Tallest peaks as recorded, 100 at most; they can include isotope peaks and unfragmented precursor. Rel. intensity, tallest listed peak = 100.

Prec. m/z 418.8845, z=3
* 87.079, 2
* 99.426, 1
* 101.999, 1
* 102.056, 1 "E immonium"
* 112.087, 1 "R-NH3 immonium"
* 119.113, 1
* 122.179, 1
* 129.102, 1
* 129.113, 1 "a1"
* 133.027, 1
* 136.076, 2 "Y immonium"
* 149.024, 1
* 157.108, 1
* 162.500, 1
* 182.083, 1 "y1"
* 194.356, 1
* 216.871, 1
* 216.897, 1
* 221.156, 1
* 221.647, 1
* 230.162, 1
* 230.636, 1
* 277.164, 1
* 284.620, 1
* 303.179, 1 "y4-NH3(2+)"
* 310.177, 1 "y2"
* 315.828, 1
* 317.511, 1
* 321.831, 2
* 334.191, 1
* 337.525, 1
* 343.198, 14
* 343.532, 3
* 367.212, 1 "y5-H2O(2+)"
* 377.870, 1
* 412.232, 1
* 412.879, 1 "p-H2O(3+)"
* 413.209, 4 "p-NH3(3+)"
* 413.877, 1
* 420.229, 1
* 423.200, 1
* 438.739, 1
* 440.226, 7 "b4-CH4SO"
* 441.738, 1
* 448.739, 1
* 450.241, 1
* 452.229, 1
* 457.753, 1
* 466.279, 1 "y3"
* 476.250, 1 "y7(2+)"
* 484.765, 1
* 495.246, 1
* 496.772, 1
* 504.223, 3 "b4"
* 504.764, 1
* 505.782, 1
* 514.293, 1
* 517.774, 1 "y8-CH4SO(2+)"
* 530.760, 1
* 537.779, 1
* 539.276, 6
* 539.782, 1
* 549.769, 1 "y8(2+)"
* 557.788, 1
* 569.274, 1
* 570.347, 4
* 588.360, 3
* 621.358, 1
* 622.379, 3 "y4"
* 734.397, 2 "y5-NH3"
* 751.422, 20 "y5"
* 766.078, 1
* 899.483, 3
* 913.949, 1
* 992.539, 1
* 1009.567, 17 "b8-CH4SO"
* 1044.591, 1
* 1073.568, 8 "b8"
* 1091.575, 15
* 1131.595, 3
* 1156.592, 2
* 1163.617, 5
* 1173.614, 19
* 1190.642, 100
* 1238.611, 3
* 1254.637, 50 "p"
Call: RM(ox)AEERRKY
Est. probability: 90%
Alternative assignments: n/a
PTMs: oxidation on M2; Molecular formula: C51H87N19O16S; Error: +1.4 ppm; Matched intensity: 37%; Cleavages seen: 7 of 8; Taxon: Homo sapiens; Observed mass: 1253.632 Da

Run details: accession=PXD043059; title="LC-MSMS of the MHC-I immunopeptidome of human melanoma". Origin (species): Homo sapiens. Recorded for this sample: extract: MHC class I immunoprecipitated peptides. The peptides under study were measured in the absence of a protease digestion step. Analysis was carried out on orbitrap.